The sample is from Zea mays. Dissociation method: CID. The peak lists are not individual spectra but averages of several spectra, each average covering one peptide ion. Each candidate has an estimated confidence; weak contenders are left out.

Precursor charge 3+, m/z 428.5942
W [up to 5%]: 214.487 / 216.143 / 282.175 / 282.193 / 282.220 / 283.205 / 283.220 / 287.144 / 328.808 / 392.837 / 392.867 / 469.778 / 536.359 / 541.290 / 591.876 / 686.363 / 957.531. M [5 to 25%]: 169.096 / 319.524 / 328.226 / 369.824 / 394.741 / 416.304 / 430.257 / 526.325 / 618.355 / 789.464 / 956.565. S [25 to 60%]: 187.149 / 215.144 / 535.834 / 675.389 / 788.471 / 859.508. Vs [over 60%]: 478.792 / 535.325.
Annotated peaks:
| m/z | ion |
|---|---|
| 416.30 | y3 +KIR |
| 618.36 | y5 +SD |
| 675.39 | y6 +G |
| 788.47 | y7 +L |
| 394.74 | y7++ |
| 859.51 | y8 +A |
| 430.26 | y8++ |
| 956.57 | y9 +P |
| 478.79 | y9++ |
| 319.52 | y9+++ |
| 535.33 | y10++ +L |
| 591.88 | y11++ +L |
| 215.14 | b2 +TL |
| 328.23 | b3 +L |
| 469.78 | y9-H2O++ |
| 526.33 | y10-H2O++ |
| 187.15 | a2 |
| 169.10 | internal PA |
| 216.14 | b2 M+1 |
| 535.83 | y10++ M+1 |
| 789.46 | y7 M+1 |
Potential peptides: {"TLLPALGSDKIR": 0.99}
Theoretical neutral mass: 1282.7609 Da; Cleavages seen: 8 of 11; Order taken from the database: S8-D9, K10-R12